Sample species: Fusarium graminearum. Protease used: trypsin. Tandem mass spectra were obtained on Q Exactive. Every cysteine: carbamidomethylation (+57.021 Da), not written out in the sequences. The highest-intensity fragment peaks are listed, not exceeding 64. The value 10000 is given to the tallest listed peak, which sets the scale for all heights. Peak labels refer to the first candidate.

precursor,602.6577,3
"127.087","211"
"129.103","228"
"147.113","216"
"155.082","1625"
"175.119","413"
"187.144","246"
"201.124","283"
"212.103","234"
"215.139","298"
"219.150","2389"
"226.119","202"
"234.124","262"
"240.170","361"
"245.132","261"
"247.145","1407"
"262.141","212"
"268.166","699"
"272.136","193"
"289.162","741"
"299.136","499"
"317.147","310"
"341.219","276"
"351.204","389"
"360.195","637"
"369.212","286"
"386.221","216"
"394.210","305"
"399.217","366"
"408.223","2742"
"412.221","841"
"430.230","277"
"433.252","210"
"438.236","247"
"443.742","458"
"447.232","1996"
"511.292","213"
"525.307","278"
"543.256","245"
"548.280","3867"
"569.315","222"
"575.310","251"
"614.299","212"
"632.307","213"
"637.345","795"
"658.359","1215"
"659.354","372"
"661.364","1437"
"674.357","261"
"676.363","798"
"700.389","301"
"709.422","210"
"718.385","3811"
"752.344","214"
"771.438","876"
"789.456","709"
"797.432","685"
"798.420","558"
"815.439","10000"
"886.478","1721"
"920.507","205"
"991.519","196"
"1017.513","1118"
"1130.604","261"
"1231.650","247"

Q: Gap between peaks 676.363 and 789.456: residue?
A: The distance between the peaks is 113.093, which fits the residue mass of leucine or isoleucine (L/I), 113.084.

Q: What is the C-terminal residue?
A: R, that is, arginine.

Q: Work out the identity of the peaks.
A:
y9: 815.439
y6: 548.280
y8: 718.385
y9 2+: 408.223
a2: 219.150
y5: 447.232
y10: 886.478
int. PG: 155.082
y7: 661.364
b2: 247.145
b7-H2O: 658.359
y11: 1017.513
b8-H2O: 771.438
b7: 676.363
y3: 289.162
b8: 789.456
int. PGL: 268.166
y9-H2O: 797.432
y9-NH3: 798.420
y10 2+: 443.742
y1: 175.119
y9-H2O 2+: 399.217
int. SGAT: 317.147
int. TL: 215.139
int. PGLT: 369.212
int. LS: 201.124
y12: 1130.604
int. LM: 245.132
y13: 1231.650
int. TL-CO: 187.144
int. PG-CO: 127.087
int. APG: 226.119
y3-NH3: 272.136

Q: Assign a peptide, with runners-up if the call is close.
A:
1) FVLSGATLMAPGLTSAGGR (very strong)

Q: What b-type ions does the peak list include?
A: b2, b7 and b8.

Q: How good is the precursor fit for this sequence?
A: The mass error is +0.4 ppm, as the calculated m/z is 602.6575.